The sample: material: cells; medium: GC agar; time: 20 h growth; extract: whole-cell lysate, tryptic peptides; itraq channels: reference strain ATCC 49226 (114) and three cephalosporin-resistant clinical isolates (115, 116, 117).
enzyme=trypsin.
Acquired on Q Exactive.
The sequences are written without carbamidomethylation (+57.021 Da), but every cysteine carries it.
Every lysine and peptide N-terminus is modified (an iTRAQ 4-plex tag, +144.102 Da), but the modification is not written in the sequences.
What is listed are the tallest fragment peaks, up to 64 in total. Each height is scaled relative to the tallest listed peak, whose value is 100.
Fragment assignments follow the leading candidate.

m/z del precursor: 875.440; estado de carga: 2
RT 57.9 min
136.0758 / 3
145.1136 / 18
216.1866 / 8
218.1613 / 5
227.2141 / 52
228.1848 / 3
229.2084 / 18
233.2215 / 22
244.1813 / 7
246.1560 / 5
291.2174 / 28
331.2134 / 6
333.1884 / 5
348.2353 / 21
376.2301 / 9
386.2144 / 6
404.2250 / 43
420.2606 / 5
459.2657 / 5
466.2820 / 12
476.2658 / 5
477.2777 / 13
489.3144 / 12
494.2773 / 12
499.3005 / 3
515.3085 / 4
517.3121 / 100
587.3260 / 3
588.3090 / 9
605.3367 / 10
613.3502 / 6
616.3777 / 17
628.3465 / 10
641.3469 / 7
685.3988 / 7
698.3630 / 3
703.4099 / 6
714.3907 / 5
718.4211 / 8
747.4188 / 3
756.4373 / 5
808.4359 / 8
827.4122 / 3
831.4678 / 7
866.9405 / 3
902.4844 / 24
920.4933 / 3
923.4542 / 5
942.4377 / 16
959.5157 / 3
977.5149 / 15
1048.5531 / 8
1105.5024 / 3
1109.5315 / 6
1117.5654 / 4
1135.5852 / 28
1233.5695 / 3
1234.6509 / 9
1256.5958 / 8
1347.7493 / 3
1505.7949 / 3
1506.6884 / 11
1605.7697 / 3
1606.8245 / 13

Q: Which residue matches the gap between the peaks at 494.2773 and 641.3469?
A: The separation is 147.0696, consistent with phenylalanine (F) at residue mass 147.0684.

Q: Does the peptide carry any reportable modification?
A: Nope.

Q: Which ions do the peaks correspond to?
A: 291.2174 is y1+ +K, 420.2606 is y2+ +E, 517.3121 is y3+ +P, 808.4359 is y5+ +YQ, 923.4542 is y6+ +D, 1109.5315 is y8+ +GE, 1256.5958 is y9+ +F, 1506.6884 is y11+ +SY, 244.1813 is b1+ +V, 331.2134 is b2+ +S, 494.2773 is b3+ +Y, 641.3469 is b4+ +F, 698.3630 is b5+ +G, 827.4122 is b6+ +E, 942.4377 is b7+ +D, 1105.5024 is b8+ +Y, 1233.5695 is b9+ +Q, 499.3005 is y3-H2O+, 628.3465 is y4-NH3+, 476.2658 is b3-H2O+, 216.1866 is a1+, 466.2820 is a3+, 613.3502 is a4+, 866.9405 is precursor-NH3++, 136.0758 is imm(Y)

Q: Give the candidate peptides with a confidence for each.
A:
- VSYFGEDYQPEK (0.90)

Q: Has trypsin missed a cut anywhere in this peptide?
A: Missed cleavages: none.